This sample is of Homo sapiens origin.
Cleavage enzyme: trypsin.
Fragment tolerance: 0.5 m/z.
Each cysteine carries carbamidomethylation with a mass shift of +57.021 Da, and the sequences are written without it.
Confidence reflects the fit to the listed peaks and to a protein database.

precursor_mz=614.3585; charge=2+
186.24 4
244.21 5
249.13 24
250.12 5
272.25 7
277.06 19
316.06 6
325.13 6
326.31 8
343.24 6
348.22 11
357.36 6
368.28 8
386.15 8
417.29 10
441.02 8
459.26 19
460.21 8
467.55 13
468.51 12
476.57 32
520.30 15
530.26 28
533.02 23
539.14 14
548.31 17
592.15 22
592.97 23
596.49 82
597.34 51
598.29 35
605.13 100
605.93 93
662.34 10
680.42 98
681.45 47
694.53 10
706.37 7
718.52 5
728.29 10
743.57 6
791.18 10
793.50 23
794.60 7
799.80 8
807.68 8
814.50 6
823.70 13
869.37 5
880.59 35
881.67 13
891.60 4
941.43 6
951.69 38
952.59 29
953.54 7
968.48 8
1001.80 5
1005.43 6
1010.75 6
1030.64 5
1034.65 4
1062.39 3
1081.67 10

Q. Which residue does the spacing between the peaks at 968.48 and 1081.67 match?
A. The residue mass of leucine or isoleucine (L/I) is 113.08, which matches the gap of 113.19.

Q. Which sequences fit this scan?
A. YLASLPSHVLK, 99%

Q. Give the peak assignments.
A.
a2	249.13
b2	277.06
b3	348.22
b4-H2O	417.29
y8^2	441.02
y9^2	476.57
a5	520.30
b5-H2O	530.26
y10^2	533.02
b5	548.31
prec-H2O^2	605.13
y6-H2O	662.34
y6	680.42
y6 isotope	681.45
y7	793.50
y7 isotope	794.60
b8	869.37
y8	880.59
y8 isotope	881.67
y9	951.69
y9 isotope	952.59
b9	968.48
b10	1081.67

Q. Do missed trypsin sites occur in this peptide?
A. Missed sites: 0.